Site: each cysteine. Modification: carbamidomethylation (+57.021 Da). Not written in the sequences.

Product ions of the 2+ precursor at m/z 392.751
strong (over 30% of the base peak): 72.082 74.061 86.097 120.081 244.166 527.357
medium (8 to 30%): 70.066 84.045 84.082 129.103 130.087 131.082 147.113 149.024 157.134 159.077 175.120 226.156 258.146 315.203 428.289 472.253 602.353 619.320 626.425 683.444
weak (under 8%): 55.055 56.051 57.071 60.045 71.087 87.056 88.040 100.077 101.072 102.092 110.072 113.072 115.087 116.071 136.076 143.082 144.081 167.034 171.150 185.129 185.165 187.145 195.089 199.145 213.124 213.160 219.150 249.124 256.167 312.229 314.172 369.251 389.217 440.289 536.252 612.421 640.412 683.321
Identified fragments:
  72.082 imm V
  244.166 y2
  74.061 a1
  86.097 imm L/I
  527.357 y5
  159.077 b2
  129.103 y1-18
  84.082 imm K-17
  157.134 int(LA-28)
  315.203 y3
  428.289 y4
  131.082 a2
  683.444 y7
  147.113 y1
  258.146 b3
  70.066 imm P
  626.425 y6
  130.087 y1-17
  226.156 y2-18
  171.150 int(VV-28)
  185.129 int(LA)
  199.145 int(VV)
  256.167 int(GVV)
  185.165 int(VL-28)
  213.160 int(VL)
  369.251 int(GVVL)
  312.229 int(VVL)
Assignment: TGVVLAPK
Assignment confidence: 99%
PTMs: none
Matched intensity: 70%
Bonds covered: 7 of 7
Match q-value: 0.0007
Neutral mass: 783.487 Da
Order not fixed by the main ion series: none

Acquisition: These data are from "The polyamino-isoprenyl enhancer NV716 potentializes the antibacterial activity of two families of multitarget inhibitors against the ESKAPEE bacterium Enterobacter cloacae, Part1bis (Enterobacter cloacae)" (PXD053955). The sample is from Enterobacter cloacae. The sample: strain: ATCC 23355; material: cell lysate; extract: streptavidin enrichment of click-labelled proteins. Peptides were generated by digestion with trypsin. The mass spectrometer used for acquisition was Q Exactive Plus. These are deconvoluted peaks, so an ion of higher charge, the precursor included, can appear at its 1+ m/z.